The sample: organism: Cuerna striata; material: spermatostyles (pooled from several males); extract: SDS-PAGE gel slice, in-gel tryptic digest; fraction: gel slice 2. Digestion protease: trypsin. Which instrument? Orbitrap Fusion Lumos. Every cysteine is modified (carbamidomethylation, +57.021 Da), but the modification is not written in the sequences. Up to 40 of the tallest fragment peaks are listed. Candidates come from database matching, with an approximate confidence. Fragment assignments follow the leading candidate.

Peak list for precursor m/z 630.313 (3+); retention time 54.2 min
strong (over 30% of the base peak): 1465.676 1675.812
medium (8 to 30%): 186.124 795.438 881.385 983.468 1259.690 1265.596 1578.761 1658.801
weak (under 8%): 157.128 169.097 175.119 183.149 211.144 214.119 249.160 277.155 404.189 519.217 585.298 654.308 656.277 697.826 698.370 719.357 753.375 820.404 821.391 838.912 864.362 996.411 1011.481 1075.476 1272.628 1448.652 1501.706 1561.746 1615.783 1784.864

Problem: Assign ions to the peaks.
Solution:
- y1, 175.119
- internal-PL-CO, 183.149
- a2, 186.124
- internal-PL, 211.144
- b2, 214.119
- y3, 404.189
- y4, 519.217
- y5, 656.277
- y11++, 697.826
- y7-NH3, 864.362
- y7, 881.385
- y8, 996.411
- y10, 1265.596
- y12-NH3, 1448.652
- y12, 1465.676
- y13-NH3, 1561.746
- y13, 1578.761
- y14-NH3, 1658.801
- y14, 1675.812

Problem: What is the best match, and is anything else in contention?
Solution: NVPLAELRDPQHDNDR (99%)